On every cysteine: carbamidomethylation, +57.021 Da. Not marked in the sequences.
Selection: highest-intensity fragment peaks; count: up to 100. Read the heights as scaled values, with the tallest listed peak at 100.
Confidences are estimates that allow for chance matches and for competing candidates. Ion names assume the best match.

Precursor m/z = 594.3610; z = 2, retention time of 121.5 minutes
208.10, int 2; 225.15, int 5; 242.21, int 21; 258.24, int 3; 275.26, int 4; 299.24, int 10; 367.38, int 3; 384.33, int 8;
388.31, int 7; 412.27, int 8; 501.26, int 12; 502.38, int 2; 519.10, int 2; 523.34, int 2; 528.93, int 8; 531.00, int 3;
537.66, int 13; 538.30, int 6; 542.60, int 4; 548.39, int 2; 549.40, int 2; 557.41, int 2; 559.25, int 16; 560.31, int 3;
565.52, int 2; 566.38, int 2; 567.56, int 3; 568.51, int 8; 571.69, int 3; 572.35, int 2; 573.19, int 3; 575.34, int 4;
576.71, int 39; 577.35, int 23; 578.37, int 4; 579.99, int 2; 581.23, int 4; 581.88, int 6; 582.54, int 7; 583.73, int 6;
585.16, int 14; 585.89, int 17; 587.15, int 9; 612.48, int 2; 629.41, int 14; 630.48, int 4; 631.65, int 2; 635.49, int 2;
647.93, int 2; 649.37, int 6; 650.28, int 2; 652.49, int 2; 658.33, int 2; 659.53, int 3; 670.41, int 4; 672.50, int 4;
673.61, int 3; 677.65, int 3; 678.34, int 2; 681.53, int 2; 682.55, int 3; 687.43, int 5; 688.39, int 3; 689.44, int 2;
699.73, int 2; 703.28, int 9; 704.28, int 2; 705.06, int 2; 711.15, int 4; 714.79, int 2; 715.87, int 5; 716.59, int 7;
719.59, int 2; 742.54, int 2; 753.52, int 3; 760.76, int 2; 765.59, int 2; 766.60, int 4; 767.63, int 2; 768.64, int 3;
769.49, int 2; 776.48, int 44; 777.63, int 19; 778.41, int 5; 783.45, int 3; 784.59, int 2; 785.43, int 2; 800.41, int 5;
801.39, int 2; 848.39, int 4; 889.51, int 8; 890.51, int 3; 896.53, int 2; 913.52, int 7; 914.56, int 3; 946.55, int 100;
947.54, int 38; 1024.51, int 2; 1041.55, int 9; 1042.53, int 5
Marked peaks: 225.15 = b2-NH3, 242.21 = b2, 275.26 = y2, 299.24 = b3, 384.33 = a4, 388.31 = y3, 412.27 = b4, 501.26 = y4, 502.38 = y4 13C, 559.25 = b5, 560.31 = b5 13C, 585.16 = prec-H2O++, 629.41 = y5, 630.48 = y5 13C, 670.41 = b6-NH3, 687.43 = b6, 688.39 = b6 13C, 776.48 = y6, 777.63 = y6 13C, 783.45 = b7-NH3, 800.41 = b7, 801.39 = b7 13C, 889.51 = y7, 890.51 = y7 13C, 896.53 = b8-NH3, 913.52 = b8, 914.56 = b8 13C, 946.55 = y8, 947.54 = y8 13C, 1041.55 = b9, 1042.53 = b9 13C
Rank 1: LQGLFQLLQK (0.99)
Modified residues: none; Chemical formula: C56H94N14O14; Bond coverage: 8 of 9; Measured neutral mass: 1186.707 Da; Residues the ladder does not order: L1-Q2

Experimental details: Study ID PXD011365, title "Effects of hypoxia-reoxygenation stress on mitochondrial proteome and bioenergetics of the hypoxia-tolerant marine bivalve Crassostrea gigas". Sample organism: Magallana gigas. Conditions of this sample: material: gill mitochondria; extract: phosphoprotein-enriched mitochondrial proteins. The proteins were cleaved with trypsin. The method of fragmentation was CID. Fragment masses are of low resolution, good to about 0.5 m/z.